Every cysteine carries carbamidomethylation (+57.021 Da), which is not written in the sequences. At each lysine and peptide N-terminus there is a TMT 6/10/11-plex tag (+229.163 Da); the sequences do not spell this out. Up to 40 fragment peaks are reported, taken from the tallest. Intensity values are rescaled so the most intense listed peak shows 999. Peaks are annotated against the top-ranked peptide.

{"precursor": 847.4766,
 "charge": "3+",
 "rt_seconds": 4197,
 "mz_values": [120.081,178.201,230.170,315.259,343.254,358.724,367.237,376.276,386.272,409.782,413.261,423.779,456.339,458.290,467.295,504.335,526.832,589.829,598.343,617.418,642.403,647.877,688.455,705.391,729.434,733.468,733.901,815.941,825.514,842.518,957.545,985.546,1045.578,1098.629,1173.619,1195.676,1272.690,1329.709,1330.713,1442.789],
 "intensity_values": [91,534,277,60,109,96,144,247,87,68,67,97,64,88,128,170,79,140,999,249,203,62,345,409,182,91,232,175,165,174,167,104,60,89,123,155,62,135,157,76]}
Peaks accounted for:
- 230.170: intact tag
- 315.259: a1
- 343.254: b1
- 376.276: y1
- 413.261: y5(2+)
- 456.339: b2
- 504.335: y2
- 617.418: y3
- 642.403: b4
- 688.455: y4
- 729.434: b5
- 825.514: y5
- 842.518: b6
- 957.545: b7
- 985.546: y6
- 1098.629: y7
- 1173.619: b9
- 1272.690: b10
- 1329.709: b11
- 1330.713: b11+i
- 1442.789: b12
Best candidate: ILADSIN[+0.9840]SEVGILCHALQK (0.99)
Monoisotopic mass: 2539.4086 Da | Precursor mass error: -0.2 ppm | Bond coverage: 16 of 18 | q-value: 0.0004 | Species: Mus musculus

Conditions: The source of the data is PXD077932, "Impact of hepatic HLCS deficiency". The biological source of the sample is Mus musculus. Digestion was done with trypsin. Acquisition details: instrument Orbitrap Fusion Lumos, fragmentation HCD.